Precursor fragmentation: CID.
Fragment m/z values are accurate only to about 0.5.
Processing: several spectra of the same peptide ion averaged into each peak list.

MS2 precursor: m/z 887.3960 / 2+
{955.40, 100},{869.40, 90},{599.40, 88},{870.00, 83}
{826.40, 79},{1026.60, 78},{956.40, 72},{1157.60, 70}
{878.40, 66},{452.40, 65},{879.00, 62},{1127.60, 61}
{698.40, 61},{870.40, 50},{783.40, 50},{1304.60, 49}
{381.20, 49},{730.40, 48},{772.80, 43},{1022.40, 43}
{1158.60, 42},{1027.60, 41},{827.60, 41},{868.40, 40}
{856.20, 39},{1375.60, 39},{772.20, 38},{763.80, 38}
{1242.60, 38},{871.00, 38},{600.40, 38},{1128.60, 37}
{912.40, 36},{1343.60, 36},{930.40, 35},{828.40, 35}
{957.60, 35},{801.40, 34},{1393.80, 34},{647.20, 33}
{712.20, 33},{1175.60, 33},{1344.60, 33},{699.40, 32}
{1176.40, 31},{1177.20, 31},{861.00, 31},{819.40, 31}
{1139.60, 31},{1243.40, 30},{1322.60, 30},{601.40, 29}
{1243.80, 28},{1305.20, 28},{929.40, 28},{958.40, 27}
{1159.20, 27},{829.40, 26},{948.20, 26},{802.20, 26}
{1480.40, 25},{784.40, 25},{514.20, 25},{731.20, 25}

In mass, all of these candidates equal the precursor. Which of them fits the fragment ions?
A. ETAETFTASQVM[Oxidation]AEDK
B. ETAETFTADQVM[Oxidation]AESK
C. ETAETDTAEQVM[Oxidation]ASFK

C
For the b and y ions, the match counts are 3 for A, 3 for B and 19 for C.

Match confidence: 0.99
Assignments:
381.20	y3+
452.40	y4+
514.20	b5-H2O+
599.40	y5+
600.40	y5+ isotope
647.20	b6+
698.40	y6+
699.40	y6+ isotope
730.40	b7-H2O+
819.40	b8+
826.40	y7+
827.60	y7+ isotope
878.40	parent-H2O++
948.20	b9+
955.40	y8+
956.40	y8+ isotope
1026.60	y9+
1027.60	y9+ isotope
1127.60	y10+
1128.60	y10+ isotope
1175.60	b11+
1242.60	y11+
1243.40	y11+ isotope
1322.60	b12+
1343.60	y12+
1344.60	y12+ isotope
1393.80	b13+
1480.40	b14+